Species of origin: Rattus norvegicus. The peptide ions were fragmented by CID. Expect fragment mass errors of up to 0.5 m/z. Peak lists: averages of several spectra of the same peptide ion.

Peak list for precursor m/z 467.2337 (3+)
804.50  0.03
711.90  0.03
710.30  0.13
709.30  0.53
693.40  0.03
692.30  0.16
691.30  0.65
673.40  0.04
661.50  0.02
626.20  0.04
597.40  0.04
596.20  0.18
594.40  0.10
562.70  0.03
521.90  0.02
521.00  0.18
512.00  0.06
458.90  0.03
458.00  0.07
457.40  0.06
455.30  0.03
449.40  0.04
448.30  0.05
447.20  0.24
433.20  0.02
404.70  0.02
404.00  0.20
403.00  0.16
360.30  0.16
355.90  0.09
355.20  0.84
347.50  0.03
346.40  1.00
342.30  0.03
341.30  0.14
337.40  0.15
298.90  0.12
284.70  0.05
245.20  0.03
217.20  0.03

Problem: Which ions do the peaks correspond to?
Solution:
y4: 360.30
y5: 447.20
y6: 594.40
y7: 691.30
y7++: 346.40
y8: 804.50
y8++: 403.00
b4: 433.20
b4++: 217.20
b5: 596.20
b5++: 298.90
b6: 709.30
b6++: 355.20
b7++: 404.00
b9++: 521.00
y5 isotope: 448.30
y7 isotope: 692.30
b6 isotope: 710.30

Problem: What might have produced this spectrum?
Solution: HSHAYLPFSGGAR
Chance of being right: 0.85
Other contenders: HSHSFLPFSGGAR 0.15

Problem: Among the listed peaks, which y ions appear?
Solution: y4, y5, y6, y7 and y8.

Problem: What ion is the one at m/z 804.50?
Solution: The signal at m/z 804.50 is annotated y8: the last 8 residues (LPFSGGAR), charge 1+.

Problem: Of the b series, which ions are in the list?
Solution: b4, b5, b6, b7 and b9.

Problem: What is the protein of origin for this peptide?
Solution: Cytochrome P450 4A2 (Cyp4a2, P20816), residues 437 to 449 (other genes whose proteins hold it: 1).